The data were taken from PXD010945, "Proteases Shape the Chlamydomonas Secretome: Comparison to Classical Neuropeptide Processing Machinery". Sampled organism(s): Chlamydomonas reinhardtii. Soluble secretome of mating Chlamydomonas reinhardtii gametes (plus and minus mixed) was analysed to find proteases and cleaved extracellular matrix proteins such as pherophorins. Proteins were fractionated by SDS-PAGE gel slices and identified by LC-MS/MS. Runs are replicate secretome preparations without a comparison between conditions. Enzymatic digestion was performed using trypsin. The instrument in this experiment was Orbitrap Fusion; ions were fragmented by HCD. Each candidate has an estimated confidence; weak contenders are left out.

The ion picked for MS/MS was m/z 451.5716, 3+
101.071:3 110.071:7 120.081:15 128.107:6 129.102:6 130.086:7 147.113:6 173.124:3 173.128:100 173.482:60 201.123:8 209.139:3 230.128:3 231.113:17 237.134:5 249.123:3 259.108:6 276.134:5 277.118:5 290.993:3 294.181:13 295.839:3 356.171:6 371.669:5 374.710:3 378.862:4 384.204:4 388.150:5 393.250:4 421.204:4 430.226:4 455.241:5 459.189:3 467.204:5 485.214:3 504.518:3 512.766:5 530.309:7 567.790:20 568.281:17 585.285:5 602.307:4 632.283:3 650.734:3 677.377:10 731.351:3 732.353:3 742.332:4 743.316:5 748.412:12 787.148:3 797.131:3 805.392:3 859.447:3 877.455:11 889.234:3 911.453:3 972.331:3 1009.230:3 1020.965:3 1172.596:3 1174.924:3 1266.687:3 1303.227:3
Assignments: 101.071 is immonium Q, 110.071 is immonium H, 120.081 is immonium F, 129.102 is y1-H2O, 130.086 is y1-NH3, 147.113 is y1, 173.128 is a2, 201.123 is b2, 209.139 is internal HV-CO, 237.134 is internal HV, 249.123 is internal FE-CO, 259.108 is internal FE-H2O, 276.134 is internal QF, 277.118 is internal FE, 294.181 is y2, 356.171 is internal AFH, 374.710 is y6^2, 384.204 is internal FHV, 393.250 is y3, 430.226 is y7-H2O^2, 455.241 is internal AFHV, 485.214 is internal EAFH, 512.766 is y8^2, 530.309 is y4, 567.790 is y9-H2O^2, 568.281 is y9-NH3^2, 677.377 is y5, 748.412 is y6, 805.392 is b7-H2O, 859.447 is y7-H2O, 877.455 is y7
Hits:
1. SIQFEAFHVFK, probability 99%
PTMs: none | Elemental formula: C66H93N15O16 | Calculated mass: 1351.6925 Da | Precursor error: +0.4 ppm | Matched intensity: 62% | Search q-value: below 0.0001 | Protein: Uncharacterized protein (CHLRE_17g709950v5, A0A2K3CPK4) | Protein positions: 278-288 | Protein's organism: Chlamydomonas reinhardtii | Order taken from the database: S1-I2